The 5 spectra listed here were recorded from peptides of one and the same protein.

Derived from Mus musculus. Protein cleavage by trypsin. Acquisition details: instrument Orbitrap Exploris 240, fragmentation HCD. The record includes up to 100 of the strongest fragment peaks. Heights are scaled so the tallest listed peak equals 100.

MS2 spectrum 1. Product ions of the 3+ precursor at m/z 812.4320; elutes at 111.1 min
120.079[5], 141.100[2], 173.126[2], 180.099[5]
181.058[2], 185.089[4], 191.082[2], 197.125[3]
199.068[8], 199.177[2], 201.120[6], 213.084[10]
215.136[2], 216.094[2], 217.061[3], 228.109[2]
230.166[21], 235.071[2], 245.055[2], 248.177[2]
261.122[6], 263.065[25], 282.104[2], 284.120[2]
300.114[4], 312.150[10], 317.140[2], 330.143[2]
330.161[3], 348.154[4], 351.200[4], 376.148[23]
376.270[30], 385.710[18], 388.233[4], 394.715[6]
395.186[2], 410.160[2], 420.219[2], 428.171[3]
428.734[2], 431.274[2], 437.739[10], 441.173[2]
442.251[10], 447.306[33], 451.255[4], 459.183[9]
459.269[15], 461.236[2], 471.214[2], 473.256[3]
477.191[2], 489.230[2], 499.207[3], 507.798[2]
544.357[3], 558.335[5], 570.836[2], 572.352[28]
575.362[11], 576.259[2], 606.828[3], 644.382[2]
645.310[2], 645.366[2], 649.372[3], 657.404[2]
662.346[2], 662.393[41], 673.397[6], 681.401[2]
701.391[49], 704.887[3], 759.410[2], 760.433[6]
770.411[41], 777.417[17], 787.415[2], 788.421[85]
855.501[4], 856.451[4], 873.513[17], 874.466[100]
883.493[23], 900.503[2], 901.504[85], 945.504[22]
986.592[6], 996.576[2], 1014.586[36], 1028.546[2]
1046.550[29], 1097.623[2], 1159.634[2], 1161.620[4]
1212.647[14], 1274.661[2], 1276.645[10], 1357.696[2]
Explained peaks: 376.270 = y1 +K[TMT6plex] | 447.306 = y2 +A | 575.362 = y3 +Q | 662.393 = y4 +S | 777.417 = y5 +D | 874.466 = y6 +P | 437.739 = y6++ | 945.504 = y7 +A | 473.256 = y7++ | 1046.550 = y8 +T | 1159.634 = y9 +I | 1274.661 = y10 +D | 388.233 = b2 +[TMT6plex]-GT | 459.269 = b3 +A | 572.352 = b4 +L | 701.391 = b5 +E | 788.421 = b6 +S | 901.504 = b7 +L | 1014.586 = b8 +I | 1161.620 = b9 +M[Oxidation] | 1276.645 = b10 +D | 558.335 = y3-NH3 | 644.382 = y4-H2O | 645.366 = y4-NH3 | 759.410 = y5-H2O | 856.451 = y6-H2O | 428.734 = y6-H2O++ | 1028.546 = y8-H2O | 1357.696 = y11-CH4SO | 770.411 = b6-H2O | 883.493 = b7-H2O | 996.576 = b8-H2O | 1097.623 = b9-CH4SO | 1212.647 = b10-CH4SO | 431.274 = a3 | 544.357 = a4 | 673.397 = a5 | 760.433 = a6 | 873.513 = a7 | 986.592 = a8 | 173.126 = internal SL-CO | 185.089 = internal PD-CO | 197.125 = internal IT-H2O | 201.120 = internal SL | 213.084 = internal PD | 215.136 = internal IT | 216.094 = internal SQ | 235.071 = internal M[Oxidation]D-CO | 261.122 = internal IM[Oxidation] | 263.065 = internal M[Oxidation]D | 282.104 = internal PDS-H2O | 284.120 = internal APD | 300.114 = internal PDS | 312.150 = internal LES-H2O | 330.161 = internal LES | 376.148 = internal IM[Oxidation]D | 428.171 = internal PDSQ | 461.236 = internal SLIM[Oxidation] | 477.191 = internal M[Oxidation]DIT | 489.230 = internal LIM[Oxidation]D | 499.207 = internal PDSQA | 230.166 = whole tag
Candidate: [TMT6plex]-GTALESLIM[Oxidation]DITAPDSQAK[TMT6plex] (very strong, 99%)

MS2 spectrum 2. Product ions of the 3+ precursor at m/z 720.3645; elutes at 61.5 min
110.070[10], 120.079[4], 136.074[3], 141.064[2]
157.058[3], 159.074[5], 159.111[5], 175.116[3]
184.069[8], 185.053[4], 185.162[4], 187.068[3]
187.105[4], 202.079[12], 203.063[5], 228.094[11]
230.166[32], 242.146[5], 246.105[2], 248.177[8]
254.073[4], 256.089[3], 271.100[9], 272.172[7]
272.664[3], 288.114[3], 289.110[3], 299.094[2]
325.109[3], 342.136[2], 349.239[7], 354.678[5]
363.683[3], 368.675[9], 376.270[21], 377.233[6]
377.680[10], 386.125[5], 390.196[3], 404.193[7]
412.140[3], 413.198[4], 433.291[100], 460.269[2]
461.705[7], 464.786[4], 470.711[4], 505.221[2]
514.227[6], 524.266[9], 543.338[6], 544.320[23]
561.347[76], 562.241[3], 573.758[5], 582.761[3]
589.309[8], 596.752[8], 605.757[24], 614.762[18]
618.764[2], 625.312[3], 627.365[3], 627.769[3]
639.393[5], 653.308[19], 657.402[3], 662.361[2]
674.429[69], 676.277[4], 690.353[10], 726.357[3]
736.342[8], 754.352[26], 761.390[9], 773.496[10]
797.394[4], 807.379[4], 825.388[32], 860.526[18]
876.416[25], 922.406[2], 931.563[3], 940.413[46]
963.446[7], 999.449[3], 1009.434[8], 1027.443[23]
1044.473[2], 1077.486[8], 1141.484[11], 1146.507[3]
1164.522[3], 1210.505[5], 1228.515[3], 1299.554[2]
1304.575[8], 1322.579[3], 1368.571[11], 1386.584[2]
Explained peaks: 376.270 = y1 +K[TMT6plex] | 433.291 = y2 +G | 561.347 = y3 +Q | 674.429 = y4 +L | 773.496 = y5 +V | 860.526 = y6 +S | 931.563 = y7 +A | 377.233 = b1 +[TMT6plex]-F | 524.266 = b2 +M[Oxidation] | 653.308 = b3 +E | 754.352 = b4 +T | 825.388 = b5 +A | 940.413 = b6 +D | 1027.443 = b7 +S | 1141.484 = b8 +N | 1228.515 = b9 +S | 1299.554 = b10 +A | 1386.584 = b11 +S | 543.338 = y3-H2O | 544.320 = y3-NH3 | 272.664 = y3-NH3++ | 657.402 = y4-NH3 | 460.269 = b2-CH4SO | 589.309 = b3-CH4SO | 690.353 = b4-CH4SO | 736.342 = b4-H2O | 761.390 = b5-CH4SO | 807.379 = b5-H2O | 876.416 = b6-CH4SO | 922.406 = b6-H2O | 963.446 = b7-CH4SO | 1009.434 = b7-H2O | 1077.486 = b8-CH4SO | 1164.522 = b9-CH4SO | 1210.505 = b9-H2O | 1322.579 = b11-CH4SO | 1368.571 = b11-H2O | 349.239 = a1 | 625.312 = a3 | 726.357 = a4 | 797.394 = a5 | 999.449 = a7 | 141.064 = internal SA-H2O | 159.074 = internal SA | 159.111 = internal SV-CO | 184.069 = internal SN-H2O | 185.053 = internal DS-H2O | 187.068 = internal AD | 187.105 = internal SV | 202.079 = internal SN | 203.063 = internal DS | 228.094 = internal SAS-H2O | 242.146 = internal LQ | 246.105 = internal SAS | 271.100 = internal SNS-H2O | 288.114 = internal TAD | 289.110 = internal SNS | 120.079 = Imm-F | 230.166 = whole tag
Candidate: [TMT6plex]-FM[Oxidation]ETADSNSASVLQGK[TMT6plex] (very strong, 99%)

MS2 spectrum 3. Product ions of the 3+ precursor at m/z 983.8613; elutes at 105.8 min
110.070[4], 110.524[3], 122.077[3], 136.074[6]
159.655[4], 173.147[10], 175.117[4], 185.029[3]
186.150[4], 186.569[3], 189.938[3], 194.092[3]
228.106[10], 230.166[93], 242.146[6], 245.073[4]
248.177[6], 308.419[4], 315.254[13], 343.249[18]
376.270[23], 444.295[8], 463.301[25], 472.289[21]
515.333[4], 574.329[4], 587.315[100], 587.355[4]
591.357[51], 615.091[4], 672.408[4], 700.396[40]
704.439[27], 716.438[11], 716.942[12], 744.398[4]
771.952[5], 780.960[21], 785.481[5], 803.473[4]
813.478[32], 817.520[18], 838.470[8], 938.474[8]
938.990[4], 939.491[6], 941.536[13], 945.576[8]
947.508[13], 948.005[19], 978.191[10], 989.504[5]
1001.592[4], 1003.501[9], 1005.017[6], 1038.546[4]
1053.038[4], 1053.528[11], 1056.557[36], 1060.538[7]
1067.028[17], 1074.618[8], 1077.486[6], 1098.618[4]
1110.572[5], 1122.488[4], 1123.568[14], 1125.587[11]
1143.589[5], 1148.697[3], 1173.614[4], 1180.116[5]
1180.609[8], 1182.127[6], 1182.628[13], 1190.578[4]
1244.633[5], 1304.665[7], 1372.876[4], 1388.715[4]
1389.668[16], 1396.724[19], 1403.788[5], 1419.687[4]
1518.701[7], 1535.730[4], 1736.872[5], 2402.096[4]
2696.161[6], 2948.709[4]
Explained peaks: 376.270 = y1 +K[TMT6plex] | 463.301 = y2 +S | 591.357 = y3 +Q | 704.439 = y4 +I | 817.520 = y5 +L | 945.576 = y6 +Q | 1074.618 = y7 +E | 716.438 = y8++ +K[TMT6plex] | 780.960 = y9++ +E | 838.470 = y10++ +D | 947.508 = y12++ +SM | 1005.017 = y13++ +D | 1125.587 = y15++ +LQ | 1182.127 = y16++ +L | 343.249 = b1 +[TMT6plex]-L | 472.289 = b2 +E | 587.315 = b3 +D | 700.396 = b4 +L | 813.478 = b5 +L | 941.536 = b6 +Q | 1056.557 = b7 +D | 1143.589 = b8 +S | 1389.668 = b10 +MD | 1518.701 = b11 +E | 938.474 = b12++ +K[TMT6plex] | 1067.028 = b14++ +EQ | 1123.568 = b15++ +L | 1180.116 = b16++ +I | 574.329 = y3-NH3 | 771.952 = y9-H2O++ | 938.990 = y12-NH3++ | 1060.538 = y14-NH3++ | 1173.614 = y16-NH3++ | 1038.546 = b7-H2O | 315.254 = a1 | 444.295 = a2 | 785.481 = a5 | 978.191 = precursor-NH3+++ | 242.146 = internal LQ | 245.073 = internal ED | 744.398 = internal EK[TMT6plex]EQ | 230.166 = whole tag | 716.942 = y8++ isotope | 939.491 = y12-NH3++ isotope | 948.005 = y12++ isotope | 1180.609 = b16++ isotope | 1182.628 = y16++ isotope
Candidate: [TMT6plex]-LEDLLQDSMDEK[TMT6plex]EQLIQSK[TMT6plex] (very strong, 99%)

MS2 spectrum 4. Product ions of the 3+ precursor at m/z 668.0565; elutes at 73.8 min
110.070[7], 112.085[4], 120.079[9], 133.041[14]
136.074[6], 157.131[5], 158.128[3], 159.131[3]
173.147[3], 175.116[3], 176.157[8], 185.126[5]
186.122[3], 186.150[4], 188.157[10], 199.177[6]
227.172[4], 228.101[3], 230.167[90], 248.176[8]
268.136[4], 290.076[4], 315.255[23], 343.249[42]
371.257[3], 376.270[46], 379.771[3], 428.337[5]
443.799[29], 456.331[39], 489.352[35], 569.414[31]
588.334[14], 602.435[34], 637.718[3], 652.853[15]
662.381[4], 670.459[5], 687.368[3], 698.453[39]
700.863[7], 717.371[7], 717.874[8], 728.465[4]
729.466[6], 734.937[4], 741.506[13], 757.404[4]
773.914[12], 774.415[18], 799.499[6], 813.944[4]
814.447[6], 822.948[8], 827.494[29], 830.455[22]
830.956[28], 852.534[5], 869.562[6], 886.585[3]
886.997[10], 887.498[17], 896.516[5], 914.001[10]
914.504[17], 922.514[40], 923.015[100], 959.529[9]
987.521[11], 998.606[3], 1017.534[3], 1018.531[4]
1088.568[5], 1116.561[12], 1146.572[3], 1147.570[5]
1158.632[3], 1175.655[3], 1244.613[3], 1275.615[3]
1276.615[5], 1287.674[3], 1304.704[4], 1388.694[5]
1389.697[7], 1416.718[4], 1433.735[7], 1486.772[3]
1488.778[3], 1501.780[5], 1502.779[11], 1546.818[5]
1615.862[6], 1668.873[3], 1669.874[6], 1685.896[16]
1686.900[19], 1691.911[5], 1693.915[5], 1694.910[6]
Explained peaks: 376.270 = y1 +K[TMT6plex] | 489.352 = y2 +L | 602.435 = y3 +L | 379.771 = y4++ +R | 886.585 = y5 +Q | 443.799 = y5++ | 1175.655 = y7 +C[Carbamidomethyl]E | 588.334 = y7++ | 1304.704 = y8 +E | 652.853 = y8++ | 1433.735 = y9 +E | 717.371 = y9++ | 1546.818 = y10 +L | 773.914 = y10++ | 830.455 = y11++ +L | 343.249 = b1 +[TMT6plex]-L | 456.331 = b2 +L | 569.414 = b3 +L | 698.453 = b4 +E | 827.494 = b5 +E | 987.521 = b6 +C[Carbamidomethyl] | 1116.561 = b7 +E | 1244.613 = b8 +Q | 700.863 = b9++ +R | 757.404 = b10++ +L | 813.944 = b11++ +L | 741.506 = y4-NH3 | 371.257 = y4-NH3++ | 869.562 = y5-NH3 | 998.606 = y6-NH3 | 1158.632 = y7-NH3 | 1287.674 = y8-NH3 | 1416.718 = y9-NH3 | 315.255 = a1 | 428.337 = a2 | 670.459 = a4 | 799.499 = a5 | 959.529 = a6 | 1088.568 = a7 | 662.381 = precursor-NH3+++ | 199.177 = internal LL-CO | 227.172 = internal LL | 290.076 = internal EC[Carbamidomethyl] | 112.085 = Imm-R-NH3 | 133.041 = Imm-C(cam) | 230.167 = whole tag | 717.874 = y9++ isotope | 774.415 = y10++ isotope | 814.447 = b11++ isotope | 830.956 = y11++ isotope
Candidate: [TMT6plex]-LLLEEC[Carbamidomethyl]EQRLLK[TMT6plex] (very strong, 99%)

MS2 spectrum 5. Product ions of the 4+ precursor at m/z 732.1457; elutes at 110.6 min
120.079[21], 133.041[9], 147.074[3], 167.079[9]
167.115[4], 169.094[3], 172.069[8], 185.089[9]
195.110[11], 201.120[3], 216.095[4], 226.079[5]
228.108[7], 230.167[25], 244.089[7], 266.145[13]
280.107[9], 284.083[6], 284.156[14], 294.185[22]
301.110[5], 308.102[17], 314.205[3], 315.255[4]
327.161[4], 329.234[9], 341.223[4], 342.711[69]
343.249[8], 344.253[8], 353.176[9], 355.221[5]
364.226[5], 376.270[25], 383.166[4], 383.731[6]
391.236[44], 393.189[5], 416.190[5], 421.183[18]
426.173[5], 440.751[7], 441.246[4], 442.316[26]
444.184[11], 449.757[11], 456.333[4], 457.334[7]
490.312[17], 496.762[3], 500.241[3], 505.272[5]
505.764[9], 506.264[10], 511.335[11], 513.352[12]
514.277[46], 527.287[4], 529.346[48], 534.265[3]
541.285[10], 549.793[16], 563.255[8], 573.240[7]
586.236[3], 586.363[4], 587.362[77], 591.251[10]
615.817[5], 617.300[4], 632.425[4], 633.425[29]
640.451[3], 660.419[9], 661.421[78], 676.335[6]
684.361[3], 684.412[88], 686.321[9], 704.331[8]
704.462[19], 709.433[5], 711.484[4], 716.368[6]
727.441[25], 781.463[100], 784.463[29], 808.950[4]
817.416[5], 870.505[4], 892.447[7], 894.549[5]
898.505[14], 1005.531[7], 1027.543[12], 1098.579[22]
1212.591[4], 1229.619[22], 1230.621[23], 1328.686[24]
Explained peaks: 376.270 = y1 +K[TMT6plex] | 490.312 = y2 +N | 587.362 = y3 +P | 294.185 = y3++ | 684.412 = y4 +P | 342.711 = y4++ | 781.463 = y5 +P | 391.236 = y5++ | 894.549 = y6 +I | 329.234 = b1 +[TMT6plex]-V | 442.316 = b2 +I | 529.346 = b3 +S | 727.441 = b5 +PT | 784.463 = b6 +G | 898.505 = b7 +N | 1027.543 = b8 +E | 1098.579 = b9 +A | 1229.619 = b10 +M | 1328.686 = b11 +V | 1005.531 = y16-H2O++ | 511.335 = b3-H2O | 709.433 = b5-H2O | 1212.591 = b10-NH3 | 870.505 = a7 | 167.079 = internal SP-H2O | 167.115 = internal PP-CO | 172.069 = internal GN | 185.089 = internal SP | 195.110 = internal PP | 201.120 = internal IS | 216.095 = internal NE-CO | 226.079 = internal NE-H2O | 244.089 = internal NE | 266.145 = internal VPS-H2O | 280.107 = internal C[Carbamidomethyl]F-CO | 284.156 = internal VPS | 301.110 = internal GNE | 308.102 = internal C[Carbamidomethyl]F | 421.183 = internal C[Carbamidomethyl]FL | 444.184 = internal PSVC[Carbamidomethyl] | 534.265 = internal C[Carbamidomethyl]FLI | 591.251 = internal PSVC[Carbamidomethyl]F | 704.331 = internal PSVC[Carbamidomethyl]FL | 120.079 = Imm-F | 133.041 = Imm-C(cam) | 230.167 = whole tag | 1230.621 = b10 isotope
Candidate: [TMT6plex]-VISPTGNEAMVPSVC[Carbamidomethyl]FLIPPPNK[TMT6plex] (very strong, 99%)

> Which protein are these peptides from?
Microtubule-actin cross-linking factor 1, isoforms 1/2/3/4 (Macf1, Q9QXZ0).